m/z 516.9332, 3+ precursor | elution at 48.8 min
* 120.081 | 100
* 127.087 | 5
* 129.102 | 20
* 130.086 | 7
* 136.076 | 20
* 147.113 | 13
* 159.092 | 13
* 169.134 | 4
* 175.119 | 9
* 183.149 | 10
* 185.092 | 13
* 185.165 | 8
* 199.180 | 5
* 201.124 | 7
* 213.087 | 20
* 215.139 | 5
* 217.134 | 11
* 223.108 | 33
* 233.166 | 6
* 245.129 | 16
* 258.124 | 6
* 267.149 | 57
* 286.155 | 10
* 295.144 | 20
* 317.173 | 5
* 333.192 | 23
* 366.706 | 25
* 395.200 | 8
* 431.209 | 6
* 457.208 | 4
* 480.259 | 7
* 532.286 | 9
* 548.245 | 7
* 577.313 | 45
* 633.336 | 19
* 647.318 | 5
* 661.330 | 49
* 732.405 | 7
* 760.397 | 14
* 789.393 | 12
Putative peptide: LFRDEVPDPFWK
How sure: confident
Modifications: none; Formula: C75H105N17O19; Calculated mass: 1547.7773 Da; Backbone bonds with an ion: 7 of 11; Species: Mus musculus; Observed mass: 1547.778 Da; Peptide ends: one end was not made by the enzyme
Matched peaks:
immonium F: 120.08
y1-H2O: 129.10
y1-NH3: 130.09
y1: 147.11
immonium W: 159.09
int. PD-CO: 185.09
int. PD: 213.09
int. PF-CO: 217.13
a2: 233.17
int. PF: 245.13
y2: 333.19
y6^2+: 395.20
int. PFW: 431.21
int. PDPF: 457.21
y3: 480.26
b4: 532.29
int. FRDE: 548.25
y4: 577.31
a5: 633.34
b5: 661.33
a6: 732.41
b6: 760.40
y6: 789.39

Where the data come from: Biological source: Mus musculus. Conditions of this sample: material: kidney mitochondrial membranes; genotype: wild type; health: healthy; time: age 4-5 weeks. Proteins were digested with trypsin. Precursors were fragmented using HCD; instrument: Q Exactive HF.